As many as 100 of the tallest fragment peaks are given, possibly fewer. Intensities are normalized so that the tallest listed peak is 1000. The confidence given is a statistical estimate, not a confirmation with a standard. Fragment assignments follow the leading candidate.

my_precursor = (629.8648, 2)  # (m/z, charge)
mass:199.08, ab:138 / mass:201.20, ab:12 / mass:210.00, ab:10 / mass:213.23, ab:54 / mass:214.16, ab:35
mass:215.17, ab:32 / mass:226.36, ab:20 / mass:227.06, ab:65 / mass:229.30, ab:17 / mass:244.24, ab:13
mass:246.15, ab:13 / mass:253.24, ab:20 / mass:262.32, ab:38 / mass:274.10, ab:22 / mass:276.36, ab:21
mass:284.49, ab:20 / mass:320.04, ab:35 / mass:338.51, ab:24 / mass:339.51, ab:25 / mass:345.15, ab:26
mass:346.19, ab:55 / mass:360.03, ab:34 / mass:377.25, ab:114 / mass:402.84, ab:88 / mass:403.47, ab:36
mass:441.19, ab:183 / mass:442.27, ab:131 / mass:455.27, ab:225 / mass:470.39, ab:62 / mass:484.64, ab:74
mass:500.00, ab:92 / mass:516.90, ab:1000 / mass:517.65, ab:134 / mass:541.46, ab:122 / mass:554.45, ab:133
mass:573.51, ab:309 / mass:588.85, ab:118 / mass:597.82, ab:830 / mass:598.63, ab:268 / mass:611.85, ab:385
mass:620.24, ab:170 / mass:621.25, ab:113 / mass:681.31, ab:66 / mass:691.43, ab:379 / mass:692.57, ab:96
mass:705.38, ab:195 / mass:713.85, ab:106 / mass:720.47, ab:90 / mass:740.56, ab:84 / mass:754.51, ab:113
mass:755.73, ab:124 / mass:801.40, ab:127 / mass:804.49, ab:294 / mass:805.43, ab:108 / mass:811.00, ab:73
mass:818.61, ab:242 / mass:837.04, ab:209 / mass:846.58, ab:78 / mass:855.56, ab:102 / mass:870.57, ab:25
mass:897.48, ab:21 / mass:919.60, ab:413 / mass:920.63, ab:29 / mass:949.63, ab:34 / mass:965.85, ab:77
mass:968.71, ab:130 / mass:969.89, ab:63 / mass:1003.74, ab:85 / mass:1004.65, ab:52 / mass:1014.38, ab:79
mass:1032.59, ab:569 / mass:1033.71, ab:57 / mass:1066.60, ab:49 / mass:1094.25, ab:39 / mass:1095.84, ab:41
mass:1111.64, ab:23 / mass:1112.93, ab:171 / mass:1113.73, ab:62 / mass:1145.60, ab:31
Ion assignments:
441.19: y3 +FM[+15.9949]K
554.45: y4 +I
691.43: y5 +H
346.19: y5²⁺
804.49: y6 +I
402.84: y6²⁺
919.60: y7 +D
1032.59: y8 +L
516.90: y8²⁺
1145.60: y9 +L
573.51: y9²⁺
227.06: b2 +IL
455.27: b4 +LD
705.38: b6 +IH
818.61: b7 +I
199.08: a2
692.57: y5 iso1
805.43: y6 iso1
920.63: y7 iso1
1033.71: y8 iso1
Peptide call: ILLDIHIFM[+15.9949]K
Match confidence: 0.99
Modifications: oxidation on M9
Formula: C60H99N13O14S
Error: -0.4 ppm
Bonds covered: 7 of 9
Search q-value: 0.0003
From protein: Cytoskeleton-associated protein 5 (CKAP5, Q14008)
Position in protein: 1732-1741
Measured neutral mass: 1257.715 Da

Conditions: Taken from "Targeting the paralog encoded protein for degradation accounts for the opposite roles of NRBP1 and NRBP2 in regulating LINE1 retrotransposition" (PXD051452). Biological source: Homo sapiens. Sample details: strain: MCF-7; material: cells; extract: immunoprecipitate, in-gel trypsin digest. Cleaved with trypsin. The fragment scans are low resolution (about ±0.5 m/z).